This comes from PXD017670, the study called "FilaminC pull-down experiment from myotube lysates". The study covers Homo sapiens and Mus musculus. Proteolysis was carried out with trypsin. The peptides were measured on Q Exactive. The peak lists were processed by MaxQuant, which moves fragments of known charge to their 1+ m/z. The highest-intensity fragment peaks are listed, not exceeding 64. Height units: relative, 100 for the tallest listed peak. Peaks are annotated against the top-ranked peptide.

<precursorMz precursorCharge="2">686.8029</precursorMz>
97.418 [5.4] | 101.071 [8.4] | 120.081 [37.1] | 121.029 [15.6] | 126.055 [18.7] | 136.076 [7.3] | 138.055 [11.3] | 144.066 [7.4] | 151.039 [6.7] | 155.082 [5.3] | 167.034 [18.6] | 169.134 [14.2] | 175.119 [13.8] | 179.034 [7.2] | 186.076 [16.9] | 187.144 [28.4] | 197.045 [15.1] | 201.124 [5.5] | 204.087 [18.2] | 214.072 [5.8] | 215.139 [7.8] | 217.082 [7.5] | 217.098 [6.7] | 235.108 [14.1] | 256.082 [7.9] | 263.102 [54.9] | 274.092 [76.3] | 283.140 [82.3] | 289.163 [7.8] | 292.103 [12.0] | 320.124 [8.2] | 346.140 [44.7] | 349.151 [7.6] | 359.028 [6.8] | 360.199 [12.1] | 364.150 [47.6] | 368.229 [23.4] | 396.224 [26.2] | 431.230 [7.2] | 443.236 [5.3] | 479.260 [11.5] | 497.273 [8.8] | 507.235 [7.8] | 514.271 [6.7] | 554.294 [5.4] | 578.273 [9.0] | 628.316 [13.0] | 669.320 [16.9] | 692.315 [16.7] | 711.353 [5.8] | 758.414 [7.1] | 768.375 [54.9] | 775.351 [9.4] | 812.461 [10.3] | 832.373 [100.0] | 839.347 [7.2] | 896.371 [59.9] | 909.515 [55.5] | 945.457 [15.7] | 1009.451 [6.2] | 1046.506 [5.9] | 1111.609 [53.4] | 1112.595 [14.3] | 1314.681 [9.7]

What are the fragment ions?
y8-CH4SO = 832.373 | y8 = 896.371 | b2 = 263.102 | b3 = 364.150 | b3-H2O = 346.140 | imm. F = 120.081 | y6 = 692.315 | y9-CH4SO = 945.457 | a2 = 235.108 | y1 = 175.119 | y6-CH4SO = 628.316 | y3 = 360.199 | y7-CH4SO = 775.351 | y5 = 578.273 | y4 = 507.235 | y2 = 289.163 | y7 = 839.347 | y5-CH4SO = 514.271 | y9 = 1009.451 | y10-CH4SO = 1046.506 | y4-CH4SO = 443.236

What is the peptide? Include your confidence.
  FDTIGM[Oxidation]NAM[Oxidation]ANR, 0.99